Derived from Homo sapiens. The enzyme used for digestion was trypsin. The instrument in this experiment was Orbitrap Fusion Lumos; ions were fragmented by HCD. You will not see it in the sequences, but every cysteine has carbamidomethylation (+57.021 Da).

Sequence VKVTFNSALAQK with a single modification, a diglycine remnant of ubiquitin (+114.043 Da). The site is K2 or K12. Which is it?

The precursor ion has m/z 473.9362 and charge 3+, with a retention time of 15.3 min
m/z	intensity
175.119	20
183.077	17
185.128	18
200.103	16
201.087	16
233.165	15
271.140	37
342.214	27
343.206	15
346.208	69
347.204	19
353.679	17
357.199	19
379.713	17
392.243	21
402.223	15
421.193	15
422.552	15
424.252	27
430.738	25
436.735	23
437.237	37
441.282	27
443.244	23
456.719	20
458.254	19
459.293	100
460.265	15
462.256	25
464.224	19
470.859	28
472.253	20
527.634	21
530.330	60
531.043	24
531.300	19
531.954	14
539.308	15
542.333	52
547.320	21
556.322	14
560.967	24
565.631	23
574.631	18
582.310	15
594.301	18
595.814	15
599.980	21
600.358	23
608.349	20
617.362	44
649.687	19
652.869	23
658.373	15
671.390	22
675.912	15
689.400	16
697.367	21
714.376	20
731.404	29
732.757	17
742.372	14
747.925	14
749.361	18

Ion evidence (y3 at 346.208, y4 at 459.293 and y5 at 530.330) fits K2, not K12. The residue carrying it is K2: VK[+114.0429]VTFNSALAQK.

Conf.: very high, 99%
Peak identities: 342.214 = b2; 346.208 = y3; 357.199 = y7-H2O^2; 402.223 = b6^2; 424.252 = b3-NH3; 430.738 = y8-H2O^2; 436.735 = b7-H2O^2; 441.282 = b3; 459.293 = y4; 472.253 = b8-H2O^2; 530.330 = y5; 542.333 = b4; 617.362 = y6; 671.390 = b5-H2O; 689.400 = b5; 714.376 = y7-NH3; 731.404 = y7